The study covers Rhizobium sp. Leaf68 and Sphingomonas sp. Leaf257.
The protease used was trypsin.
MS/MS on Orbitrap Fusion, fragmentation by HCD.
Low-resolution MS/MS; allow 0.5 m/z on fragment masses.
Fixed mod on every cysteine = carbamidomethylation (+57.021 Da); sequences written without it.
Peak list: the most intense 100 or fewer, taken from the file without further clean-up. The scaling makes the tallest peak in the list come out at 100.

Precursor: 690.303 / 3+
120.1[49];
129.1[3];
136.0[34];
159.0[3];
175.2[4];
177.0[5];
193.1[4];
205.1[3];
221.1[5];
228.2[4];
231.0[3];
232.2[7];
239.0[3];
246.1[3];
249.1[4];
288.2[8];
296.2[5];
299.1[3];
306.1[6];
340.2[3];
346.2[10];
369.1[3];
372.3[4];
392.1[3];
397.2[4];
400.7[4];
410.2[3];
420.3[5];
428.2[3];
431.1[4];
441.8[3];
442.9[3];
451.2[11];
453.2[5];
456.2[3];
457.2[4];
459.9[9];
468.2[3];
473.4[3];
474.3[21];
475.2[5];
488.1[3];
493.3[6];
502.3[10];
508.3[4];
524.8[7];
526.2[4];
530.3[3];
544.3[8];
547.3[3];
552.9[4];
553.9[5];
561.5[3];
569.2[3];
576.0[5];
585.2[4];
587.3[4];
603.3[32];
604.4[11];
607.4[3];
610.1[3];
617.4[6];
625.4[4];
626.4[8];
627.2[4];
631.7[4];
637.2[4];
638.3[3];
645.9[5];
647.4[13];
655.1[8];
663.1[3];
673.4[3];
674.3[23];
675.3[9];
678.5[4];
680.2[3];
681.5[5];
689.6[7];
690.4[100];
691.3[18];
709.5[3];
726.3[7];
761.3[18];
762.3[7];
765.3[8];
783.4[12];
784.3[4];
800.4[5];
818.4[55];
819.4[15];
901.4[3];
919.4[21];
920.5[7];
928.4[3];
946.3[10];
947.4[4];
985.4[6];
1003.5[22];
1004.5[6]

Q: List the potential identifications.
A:
  TGHTEEAGYGFTGSAEQNGR [very strong]

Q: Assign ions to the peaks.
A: 120.1 [imm F]; 136.0 [imm Y]; 159.0 [b2]; 175.2 [y1]; 232.2 [y2]; 296.2 [b3]; 346.2 [y3]; 397.2 [b4]; 456.2 [y4-18]; 457.2 [y4-17]; 474.3 [y4]; 475.2 [y4 M+1]; 493.3 [b10-18(2+)]; 502.3 [b10(2+)]; 524.8 [y10-18(2+)]; 526.2 [b5]; 576.0 [b11(2+)]; 603.3 [y5]; 604.4 [y5 M+1]; 617.4 [b12-18(2+)]; 626.4 [b12(2+)]; 645.9 [b13-18(2+)]; 655.1 [b13(2+)]; 674.3 [y6]; 675.3 [y6 M+1]; 726.3 [b7]; 761.3 [y7]; 762.3 [y7 M+1]; 765.3 [b8-18]; 783.4 [b8]; 784.3 [b8 M+1]; 800.4 [y8-18]; 818.4 [y8]; 819.4 [y8 M+1]; 901.4 [y9-18]; 919.4 [y9]; 920.5 [y9 M+1]; 928.4 [b9-18]; 946.3 [b9]; 947.4 [b9 M+1]; 985.4 [b10-18]; 1003.5 [b10]; 1004.5 [b10 M+1]

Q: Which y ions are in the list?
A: y1, y2, y3, y4, y5, y6, y7, y8 and y9.

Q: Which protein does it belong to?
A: serine-type D-Ala-D-Ala carboxypeptidase (HKX05_07025, A0A7Y7UQT7, Sphingomonas sanguinis), residues 235 to 254; the same sequence is also encoded elsewhere (other genes: 4).